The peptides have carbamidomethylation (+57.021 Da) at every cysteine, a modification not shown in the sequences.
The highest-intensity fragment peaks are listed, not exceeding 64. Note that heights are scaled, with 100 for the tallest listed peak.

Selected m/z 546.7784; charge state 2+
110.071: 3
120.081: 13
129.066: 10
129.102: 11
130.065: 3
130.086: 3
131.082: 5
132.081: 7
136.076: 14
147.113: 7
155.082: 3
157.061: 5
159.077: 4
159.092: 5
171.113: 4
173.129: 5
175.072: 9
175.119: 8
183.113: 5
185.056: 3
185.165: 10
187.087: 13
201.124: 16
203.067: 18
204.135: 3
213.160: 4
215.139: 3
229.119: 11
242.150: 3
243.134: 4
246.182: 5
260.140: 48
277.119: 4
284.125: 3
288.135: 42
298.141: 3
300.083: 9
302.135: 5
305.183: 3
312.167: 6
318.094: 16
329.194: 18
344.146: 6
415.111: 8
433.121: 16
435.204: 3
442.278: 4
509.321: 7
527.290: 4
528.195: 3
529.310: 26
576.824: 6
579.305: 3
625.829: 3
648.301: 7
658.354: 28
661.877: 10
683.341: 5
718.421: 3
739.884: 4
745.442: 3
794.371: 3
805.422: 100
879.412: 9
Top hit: TWFESIPGR (confidence 99%)
Theoretical neutral mass: 1091.5400 Da
Mass error: +2.1 ppm
Cleavages seen: 6 of 8
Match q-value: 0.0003
Observed mass: 1091.542 Da
Annotated peaks:
F immonium	120.08
internal PG	155.08
W immonium	159.09
internal SI-CO	173.13
y1	175.12
internal SI-H2O	183.11
internal SI	201.12
a2	260.14
internal FE	277.12
b2	288.14
y3-NH3	312.17
y3	329.19
b3	435.20
y4	442.28
y5	529.31
y6	658.35
y7	805.42

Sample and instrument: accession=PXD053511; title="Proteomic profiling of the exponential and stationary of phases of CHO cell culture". The sample originates from Cricetulus griseus. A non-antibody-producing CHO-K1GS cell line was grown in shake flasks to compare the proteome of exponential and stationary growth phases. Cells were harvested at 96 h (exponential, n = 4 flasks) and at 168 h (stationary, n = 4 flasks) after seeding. The sample: strain: CHO-K1GS (non-antibody producing); material: cell pellet; medium: CD FortiCHO with 4 mM L-glutamine; treatment: cycloheximide before harvest; dose: 100 µg/ml for 5 min; time: 96 h (exponential phase). Protein cleavage by trypsin. Which instrument and fragmentation? Orbitrap Eclipse and HCD.